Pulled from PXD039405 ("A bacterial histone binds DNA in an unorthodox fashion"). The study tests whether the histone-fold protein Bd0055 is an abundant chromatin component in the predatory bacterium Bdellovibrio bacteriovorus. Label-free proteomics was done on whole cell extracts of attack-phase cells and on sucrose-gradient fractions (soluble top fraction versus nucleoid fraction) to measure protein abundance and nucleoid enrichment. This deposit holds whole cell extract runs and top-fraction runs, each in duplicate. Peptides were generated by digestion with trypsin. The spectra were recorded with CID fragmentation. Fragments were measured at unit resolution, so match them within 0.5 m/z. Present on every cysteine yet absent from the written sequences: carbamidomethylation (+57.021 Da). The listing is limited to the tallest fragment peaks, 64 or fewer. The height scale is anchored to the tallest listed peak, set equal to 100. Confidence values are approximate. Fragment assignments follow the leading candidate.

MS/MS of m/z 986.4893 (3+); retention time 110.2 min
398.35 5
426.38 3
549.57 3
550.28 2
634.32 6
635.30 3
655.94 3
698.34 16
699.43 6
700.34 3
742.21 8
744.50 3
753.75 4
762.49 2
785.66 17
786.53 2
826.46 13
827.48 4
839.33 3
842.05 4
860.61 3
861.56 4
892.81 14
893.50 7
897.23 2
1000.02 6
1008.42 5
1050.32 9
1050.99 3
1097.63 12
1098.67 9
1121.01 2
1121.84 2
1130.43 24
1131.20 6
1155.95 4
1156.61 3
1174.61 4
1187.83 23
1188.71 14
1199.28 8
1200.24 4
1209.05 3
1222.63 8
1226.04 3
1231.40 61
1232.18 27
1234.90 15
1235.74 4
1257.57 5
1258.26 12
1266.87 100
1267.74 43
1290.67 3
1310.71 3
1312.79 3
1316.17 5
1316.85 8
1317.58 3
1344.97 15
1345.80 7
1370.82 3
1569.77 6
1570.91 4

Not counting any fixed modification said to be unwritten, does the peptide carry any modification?
Yes. To be listed: oxidation on M25.

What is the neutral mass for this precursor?
With 1.00728 as the proton mass, (m/z − 1.00728) × 3 = 2956.446 Da.

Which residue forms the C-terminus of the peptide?
Lysine (K).

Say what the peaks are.
| m/z | ion |
|---|---|
| 1266.87 | y24++ |
| 1231.40 | y23++ |
| 1130.43 | y21++ or b23++ |
| 1187.83 | y22++ |
| 785.66 | y15++ |
| 698.34 | y6+ |
| 1344.97 | y26++ |
| 892.81 | y17++ |
| 826.46 | y7+ |
| 1097.63 | y10+ |
| 1050.32 | y20++ |
| 1098.67 | y10+ isotope |
| 742.21 | y14++ |
| 1569.77 | y15+ |
| 1316.17 | y25++ |
| 842.05 | y16++ |
| 1570.91 | y15+ isotope |
| 1174.61 | b12+ |
| 827.48 | y7+ isotope |
| 1370.82 | b14-H2O+ |
| 426.38 | b5+ |
| 1310.71 | y12+ |
| 655.94 | y12++ |
| 1156.61 | b12-H2O+ |

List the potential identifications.
LGVGVASDCTTLTISGDNVTAVKPM[Oxidation]YSGK - very high

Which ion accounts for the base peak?
The ion y24++ accounts for m/z 1266.87: the last 24 residues (ASDCTTLTISGDNVTAVKPMYSGK), charge 2+.

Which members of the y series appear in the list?
y6, y7, y10, y12, y14, y15, y16, y17, y20, y22, y23, y24, y25 and y26.

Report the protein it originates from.
Electron transfer flavoprotein subunit alpha (etfA, Q6MRQ3, Bdellovibrio bacteriovorus), residues 108 to 136.

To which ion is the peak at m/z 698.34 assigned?
It is y6+ at m/z 698.34: the last 6 residues (PMYSGK), charge 1+.